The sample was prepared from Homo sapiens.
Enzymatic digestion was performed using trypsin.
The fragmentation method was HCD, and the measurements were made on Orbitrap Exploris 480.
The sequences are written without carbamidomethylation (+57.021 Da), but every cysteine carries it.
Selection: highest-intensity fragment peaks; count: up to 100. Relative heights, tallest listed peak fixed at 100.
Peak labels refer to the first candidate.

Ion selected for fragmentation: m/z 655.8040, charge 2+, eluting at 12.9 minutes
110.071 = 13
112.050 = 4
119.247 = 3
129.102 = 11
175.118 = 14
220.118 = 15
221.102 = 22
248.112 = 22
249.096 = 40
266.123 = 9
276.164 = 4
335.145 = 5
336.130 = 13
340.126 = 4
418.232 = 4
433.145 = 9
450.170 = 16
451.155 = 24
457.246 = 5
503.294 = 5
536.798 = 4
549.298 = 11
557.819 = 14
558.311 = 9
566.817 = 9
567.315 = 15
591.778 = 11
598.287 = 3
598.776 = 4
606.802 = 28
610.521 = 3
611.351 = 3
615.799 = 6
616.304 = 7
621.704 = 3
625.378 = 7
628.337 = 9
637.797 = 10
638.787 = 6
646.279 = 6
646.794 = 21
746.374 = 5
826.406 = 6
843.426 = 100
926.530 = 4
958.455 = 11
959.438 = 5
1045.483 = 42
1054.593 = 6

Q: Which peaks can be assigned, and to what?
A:
m/z 175.12: y1+ +R
m/z 276.16: y2+ +T
m/z 503.29: y4+ +QV
m/z 746.37: y6+ +NE
m/z 843.43: y7+ +P
m/z 958.46: y8+ +D
m/z 1045.48: y9+ +S
m/z 591.78: y10++ +H
m/z 266.12: b2+ +QH
m/z 826.41: y7-NH3+
m/z 248.11: b2-H2O+
m/z 249.10: b2-NH3+
m/z 335.15: b3-H2O+
m/z 336.13: b3-NH3+
m/z 450.17: b4-H2O+
m/z 451.16: b4-NH3+
m/z 646.79: p-H2O++
m/z 110.07: imm H

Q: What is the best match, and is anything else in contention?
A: QHSDPNEQVTR 0.99

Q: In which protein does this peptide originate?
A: Transcription factor AP-2-alpha (TFAP2A, P05549), residues 324 to 334.